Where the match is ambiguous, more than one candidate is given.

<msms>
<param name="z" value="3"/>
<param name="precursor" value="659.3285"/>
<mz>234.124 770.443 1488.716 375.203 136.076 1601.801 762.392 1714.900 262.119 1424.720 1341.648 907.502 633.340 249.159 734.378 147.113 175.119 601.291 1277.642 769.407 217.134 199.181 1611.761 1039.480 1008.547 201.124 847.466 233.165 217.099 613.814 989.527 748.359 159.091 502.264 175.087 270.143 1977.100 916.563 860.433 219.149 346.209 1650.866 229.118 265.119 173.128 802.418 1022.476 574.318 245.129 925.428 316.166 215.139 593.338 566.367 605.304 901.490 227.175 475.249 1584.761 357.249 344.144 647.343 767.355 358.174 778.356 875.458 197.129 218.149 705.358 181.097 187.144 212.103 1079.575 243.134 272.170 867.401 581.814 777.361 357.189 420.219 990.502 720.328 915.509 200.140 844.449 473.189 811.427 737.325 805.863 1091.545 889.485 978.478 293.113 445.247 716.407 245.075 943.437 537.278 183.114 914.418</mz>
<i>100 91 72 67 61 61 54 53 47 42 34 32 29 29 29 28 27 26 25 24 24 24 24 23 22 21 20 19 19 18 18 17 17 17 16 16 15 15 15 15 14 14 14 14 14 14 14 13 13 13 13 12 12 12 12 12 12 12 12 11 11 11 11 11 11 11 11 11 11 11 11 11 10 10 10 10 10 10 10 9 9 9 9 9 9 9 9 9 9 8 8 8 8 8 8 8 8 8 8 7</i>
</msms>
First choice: NFLLFDM(ox)ATHPVVEGAAK (prob. 90%)
PTMs: oxidation on M7
Theoretical neutral mass: 1974.9873 Da
Matched intensity: 44%
Bond coverage: 14 of 17
Protein: Vacuolar protein sorting-associated protein 74 (SMACR_06423, A0A8S8ZB88)
Protein positions: 203-220
Protein's organism: Sordaria macrospora
Interpreted peaks: {"y1+": 147.11, "y2-H2O+": 200.14, "y2-NH3+": 201.12, "y2+": 218.15, "a2+": 234.12, "b2+": 262.12, "y4+": 346.21, "b3-H2O+": 357.19, "b3-NH3+": 358.17, "b3+": 375.20, "y9-H2O++": 445.25, "y5+": 475.25, "y6+": 574.32, "y12-CH4SO++": 581.81, "y12-NH3++": 605.30, "y12++": 613.81, "y8+": 770.44, "y9-H2O+": 889.49, "y9+": 907.50, "y10+": 1008.55, "y11+": 1079.58, "y13-CH4SO+": 1277.64, "y13+": 1341.65, "y14-CH4SO+": 1424.72, "y14+": 1488.72, "y15-NH3+": 1584.76, "y15+": 1601.80, "y16+": 1714.90}

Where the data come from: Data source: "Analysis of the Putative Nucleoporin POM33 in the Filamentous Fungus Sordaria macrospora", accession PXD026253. Taxonomy: Sordaria macrospora. The proteins had been digested by trypsin. Source instrument: Q Exactive HF. Processing: isotope clusters collapsed and converted to charge 1; other peaks left as measured.